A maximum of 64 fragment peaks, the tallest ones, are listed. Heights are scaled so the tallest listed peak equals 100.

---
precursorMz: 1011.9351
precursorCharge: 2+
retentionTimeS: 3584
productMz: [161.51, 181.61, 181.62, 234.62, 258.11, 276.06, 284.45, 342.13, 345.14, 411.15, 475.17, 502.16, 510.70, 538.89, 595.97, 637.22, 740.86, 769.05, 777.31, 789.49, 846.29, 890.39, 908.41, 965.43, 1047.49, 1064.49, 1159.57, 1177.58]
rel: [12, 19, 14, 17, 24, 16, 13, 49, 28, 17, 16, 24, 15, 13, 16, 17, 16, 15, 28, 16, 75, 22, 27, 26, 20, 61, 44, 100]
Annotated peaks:
258.11  b2
276.06  int. DC[+57.0215]
342.13  int. PED
345.14  y2
502.16  int. PEDC[+57.0215]
777.31  b7-H2O
846.29  y6
890.39  b8-H2O
908.41  b8
965.43  b9
1064.49  b10
1159.57  b11-H2O
1177.58  b11
Top hit: EQVGDEHIGVIPEDC[+57.0215]YY (very likely)
Monoisotopic mass: 2021.8677 Da
Explained intensity: 69%
Bond coverage: 6 of 16
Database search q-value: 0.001
Observed mass: 2021.856 Da

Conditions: Protein cleavage by trypsin. Measured on Orbitrap Fusion Lumos (HCD).